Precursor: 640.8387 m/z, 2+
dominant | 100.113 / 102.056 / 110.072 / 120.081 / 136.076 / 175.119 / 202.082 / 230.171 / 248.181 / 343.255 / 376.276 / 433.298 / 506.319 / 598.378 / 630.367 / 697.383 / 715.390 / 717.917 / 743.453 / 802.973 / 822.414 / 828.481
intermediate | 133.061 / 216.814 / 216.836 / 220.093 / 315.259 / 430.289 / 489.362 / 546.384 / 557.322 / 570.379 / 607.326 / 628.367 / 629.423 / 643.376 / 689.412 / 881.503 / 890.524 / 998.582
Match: (tmt)-TVAEIFGNSN
Confidence in the match: firm, 99%
Mods: a TMT 6/10/11-plex tag on the N-terminus | Elemental formula: C53[13C]4H90N13[15N]O19 | Mass error: +1.3 ppm | Intensity explained: 35% | Bonds covered: 6 of 9 | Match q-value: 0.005 | Observed mass: 1279.663 Da | Peptide ends: one end was not made by the enzyme | Order taken from the database: T1-V2, A3-E4, G7-N8
Peak labels: 102.056 -> immonium E, 120.081 -> immonium F, 133.061 -> y1, 202.082 -> y2-H2O, 220.093 -> y2, 230.171 -> intact tag, 430.289 -> b2, 630.367 -> b4, 743.453 -> b5, 890.524 -> b6

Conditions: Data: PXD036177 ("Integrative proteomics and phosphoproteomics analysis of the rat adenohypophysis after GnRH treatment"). The biological material was derived from Rattus norvegicus. The sample: material: adenohypophysis; multiplexed conditions: negative control and GnRH (gonadorelin) treated. Proteins were proteolysed with trypsin. Measured on Q Exactive HF (HCD).